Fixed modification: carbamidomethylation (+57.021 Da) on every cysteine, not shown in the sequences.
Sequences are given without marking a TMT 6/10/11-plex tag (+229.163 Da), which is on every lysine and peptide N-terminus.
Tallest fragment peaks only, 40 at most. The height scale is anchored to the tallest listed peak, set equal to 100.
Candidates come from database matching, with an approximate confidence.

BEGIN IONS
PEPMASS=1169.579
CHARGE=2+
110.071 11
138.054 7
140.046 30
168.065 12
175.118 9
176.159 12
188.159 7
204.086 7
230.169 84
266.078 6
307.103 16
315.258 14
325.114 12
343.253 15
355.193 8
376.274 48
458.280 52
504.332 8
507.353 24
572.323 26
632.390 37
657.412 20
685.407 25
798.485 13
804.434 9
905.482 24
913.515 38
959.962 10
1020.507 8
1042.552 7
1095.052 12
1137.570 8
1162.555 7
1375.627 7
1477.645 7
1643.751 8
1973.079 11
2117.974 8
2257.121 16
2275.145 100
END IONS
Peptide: LDNILDEM[+15.9949]EDTGDQQK, confident
PTMs: oxidation on M8 | Backbone bonds with an ion: 13 of 15 | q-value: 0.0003 | Order taken from the database: M8-E9, G12-D13
Assigned peaks: 376.274 y1; 504.332 y2; 632.390 y3; 804.434 y5; 905.482 y6; 1020.507 y7; 343.253 b1; 458.280 b2; 572.323 b3; 685.407 b4; 798.485 b5; 913.515 b6; 1042.552 b7; 315.258 a1; 657.412 a4; 1137.570 parent-64^2; 230.169 tag ion

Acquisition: The biological material was derived from Nematostella vectensis. Conditions of this sample: material: decellularized mesoglea (extracellular matrix). Digestion: trypsin. Acquisition was done on Q Exactive.